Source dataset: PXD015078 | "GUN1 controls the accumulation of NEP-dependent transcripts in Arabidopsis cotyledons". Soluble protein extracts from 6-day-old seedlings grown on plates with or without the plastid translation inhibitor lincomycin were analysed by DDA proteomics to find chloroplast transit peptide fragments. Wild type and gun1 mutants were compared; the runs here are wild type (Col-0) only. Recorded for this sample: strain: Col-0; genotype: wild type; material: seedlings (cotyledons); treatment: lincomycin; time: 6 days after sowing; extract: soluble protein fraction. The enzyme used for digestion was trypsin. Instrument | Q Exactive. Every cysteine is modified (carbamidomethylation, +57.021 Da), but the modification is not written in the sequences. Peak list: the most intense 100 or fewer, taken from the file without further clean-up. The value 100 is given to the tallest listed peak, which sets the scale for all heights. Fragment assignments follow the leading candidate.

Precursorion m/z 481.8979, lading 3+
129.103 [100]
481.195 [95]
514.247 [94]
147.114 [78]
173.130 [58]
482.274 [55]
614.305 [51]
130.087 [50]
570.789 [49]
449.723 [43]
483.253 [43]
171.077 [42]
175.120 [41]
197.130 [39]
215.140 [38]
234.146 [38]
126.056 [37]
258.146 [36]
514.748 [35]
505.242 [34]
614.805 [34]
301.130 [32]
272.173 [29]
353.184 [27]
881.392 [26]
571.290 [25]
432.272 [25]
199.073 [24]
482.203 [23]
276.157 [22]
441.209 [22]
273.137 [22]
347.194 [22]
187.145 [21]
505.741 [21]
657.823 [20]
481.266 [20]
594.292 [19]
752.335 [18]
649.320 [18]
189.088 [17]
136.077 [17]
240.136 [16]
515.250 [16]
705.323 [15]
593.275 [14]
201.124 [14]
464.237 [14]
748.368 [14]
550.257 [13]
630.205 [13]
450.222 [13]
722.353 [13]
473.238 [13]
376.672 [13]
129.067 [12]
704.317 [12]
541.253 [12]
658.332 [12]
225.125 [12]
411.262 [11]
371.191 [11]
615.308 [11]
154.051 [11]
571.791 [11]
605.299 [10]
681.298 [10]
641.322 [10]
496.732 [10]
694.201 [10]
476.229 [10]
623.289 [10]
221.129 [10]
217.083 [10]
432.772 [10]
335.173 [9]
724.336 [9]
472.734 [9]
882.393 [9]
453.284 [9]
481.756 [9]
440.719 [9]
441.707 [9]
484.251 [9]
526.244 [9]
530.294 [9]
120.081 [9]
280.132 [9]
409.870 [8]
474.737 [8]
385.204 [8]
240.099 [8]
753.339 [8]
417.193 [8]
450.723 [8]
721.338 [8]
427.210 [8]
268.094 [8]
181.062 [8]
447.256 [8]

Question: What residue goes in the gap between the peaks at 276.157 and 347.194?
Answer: Gap 71.037: alanine (A), residue mass 71.037.

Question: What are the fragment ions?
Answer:
- y1+ +K, 147.11
- y2+ +E, 276.16
- y3+ +A, 347.19
- y6++ +REH, 385.20
- y7++ +E, 449.72
- y8++ +E, 514.25
- y9++ +L, 570.79
- y10++ +S, 614.31
- y10+++, 409.87
- y11++ +S, 657.82
- b2+ +ES, 217.08
- y1-H2O+, 129.10
- y1-NH3+, 130.09
- y2-H2O+, 258.15
- y7-H2O++, 440.72
- y7-NH3++, 441.21
- y8-H2O++, 505.24
- y10-H2O++, 605.30
- b2-H2O+, 199.07
- a2+, 189.09
- y7-NH3++ isotope, 441.71
- y7++ isotope, 450.22
- y7++ 2nd isotope, 450.72
- y8-H2O++ isotope, 505.74
- y8++ isotope, 514.75
- y8++ 2nd isotope, 515.25
- y9++ isotope, 571.29
- y9++ 2nd isotope, 571.79
- y10++ isotope, 614.81
- y10++ 2nd isotope, 615.31

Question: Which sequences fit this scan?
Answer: ESSLEEREHAEK
Confidence: 0.99